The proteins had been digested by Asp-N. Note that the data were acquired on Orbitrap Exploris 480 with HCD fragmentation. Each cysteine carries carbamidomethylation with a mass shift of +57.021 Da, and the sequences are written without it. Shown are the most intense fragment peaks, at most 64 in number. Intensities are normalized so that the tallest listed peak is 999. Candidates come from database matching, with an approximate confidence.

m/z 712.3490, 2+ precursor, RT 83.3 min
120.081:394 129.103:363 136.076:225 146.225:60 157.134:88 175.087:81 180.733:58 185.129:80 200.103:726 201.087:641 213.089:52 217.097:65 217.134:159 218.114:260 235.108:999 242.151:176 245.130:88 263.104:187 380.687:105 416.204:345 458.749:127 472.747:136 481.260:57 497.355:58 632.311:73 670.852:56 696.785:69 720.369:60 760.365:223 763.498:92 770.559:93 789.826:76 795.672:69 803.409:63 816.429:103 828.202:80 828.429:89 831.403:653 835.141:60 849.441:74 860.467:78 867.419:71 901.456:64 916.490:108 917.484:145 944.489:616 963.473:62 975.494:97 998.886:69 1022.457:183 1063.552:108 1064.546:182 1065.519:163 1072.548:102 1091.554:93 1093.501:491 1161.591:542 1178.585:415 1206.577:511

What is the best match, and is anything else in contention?
DFPFTREEALQA
Estimated confidence: near certain, 99%

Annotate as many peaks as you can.
218.11 is y2; 816.43 is y7; 917.48 is y8; 1064.55 is y9; 1161.59 is y10; 263.10 is b2; 1022.46 is b8; 1093.50 is b9; 1206.58 is b10; 200.10 is y2-H2O; 201.09 is y2-NH3; 235.11 is a2; 1178.59 is a10; 157.13 is int AL-CO; 185.13 is int AL; 217.13 is int FP-CO; 242.15 is int LQ; 245.13 is int FP; 760.37 is int PFTREE; 120.08 is immonium F

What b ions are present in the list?
b2, b8, b9 and b10.

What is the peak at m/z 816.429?
The ion at m/z 816.429 is y7, corresponding to the last 7 residues (REEALQA), charge 1+.

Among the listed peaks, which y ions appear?
y2, y7, y8, y9 and y10.